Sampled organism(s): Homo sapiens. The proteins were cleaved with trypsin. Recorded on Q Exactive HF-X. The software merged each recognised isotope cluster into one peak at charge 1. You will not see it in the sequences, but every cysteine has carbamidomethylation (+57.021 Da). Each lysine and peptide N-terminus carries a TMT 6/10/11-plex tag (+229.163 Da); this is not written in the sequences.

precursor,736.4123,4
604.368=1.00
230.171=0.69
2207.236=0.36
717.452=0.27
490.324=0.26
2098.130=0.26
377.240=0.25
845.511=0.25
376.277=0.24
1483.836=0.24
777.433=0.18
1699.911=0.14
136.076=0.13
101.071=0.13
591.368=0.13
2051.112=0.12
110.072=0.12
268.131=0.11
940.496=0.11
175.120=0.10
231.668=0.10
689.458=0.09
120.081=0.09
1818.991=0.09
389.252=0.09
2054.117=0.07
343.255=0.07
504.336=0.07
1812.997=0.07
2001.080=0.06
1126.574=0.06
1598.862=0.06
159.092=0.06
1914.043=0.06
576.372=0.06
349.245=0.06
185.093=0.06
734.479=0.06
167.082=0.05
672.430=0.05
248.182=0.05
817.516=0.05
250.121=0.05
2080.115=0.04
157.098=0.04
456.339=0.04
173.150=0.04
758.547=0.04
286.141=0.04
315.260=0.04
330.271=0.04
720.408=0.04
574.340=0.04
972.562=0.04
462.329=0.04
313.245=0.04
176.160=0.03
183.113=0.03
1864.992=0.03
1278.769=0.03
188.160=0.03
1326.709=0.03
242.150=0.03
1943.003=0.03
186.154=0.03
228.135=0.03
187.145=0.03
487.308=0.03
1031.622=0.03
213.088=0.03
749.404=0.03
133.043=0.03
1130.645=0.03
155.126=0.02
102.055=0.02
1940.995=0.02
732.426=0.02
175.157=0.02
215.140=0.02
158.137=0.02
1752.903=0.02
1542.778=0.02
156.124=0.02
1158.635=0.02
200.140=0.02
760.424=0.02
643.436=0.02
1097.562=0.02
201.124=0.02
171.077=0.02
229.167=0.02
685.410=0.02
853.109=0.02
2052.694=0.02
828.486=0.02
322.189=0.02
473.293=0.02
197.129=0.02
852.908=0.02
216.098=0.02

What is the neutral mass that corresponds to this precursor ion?
2941.620 Da, the result of (m/z minus 1.00728) times 4.

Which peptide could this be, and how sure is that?
FINLQPSTLTDKWYGESQK 99%

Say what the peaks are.
101.071 Q immonium, 102.055 E immonium, 120.081 F immonium, 136.076 Y immonium, 157.098 internal-PS-CO, 159.092 W immonium, 167.082 internal-PS-H2O, 185.093 internal-PS, 187.145 internal-TL-CO, 197.129 internal-TL-H2O, 200.140 internal-IN-CO, 215.140 internal-TL, 216.098 internal-SQ, 228.135 internal-IN, 230.171 cleaved tag, 242.150 internal-LQ, 268.131 internal-PST-H2O, 286.141 internal-PST, 349.245 a1, 376.277 y1, 377.240 b1, 462.329 a2, 473.293 internal-DK, 487.308 y2-NH3, 490.324 b2, 504.336 y2, 574.340 y3-NH3, 576.372 a3, 591.368 y3, 604.368 b3, 689.458 a4, 717.452 b4, 720.408 y4, 760.424 internal-TDKW, 777.433 y5, 817.516 a5, 828.486 b5-NH3, 845.511 b5, 940.496 y6, 1126.574 y7, 1130.645 b8, 1483.836 y8, 1598.862 y9, 1699.911 y10, 1812.997 y11, 1914.043 y12, 2001.080 y13, 2080.115 y14-H2O, 2098.130 y14

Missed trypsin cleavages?
Yes: after K12 (1 in all).

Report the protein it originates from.
Outer mitochondrial transmembrane helix translocase (ATAD1, Q8NBU5), residues 154 to 172.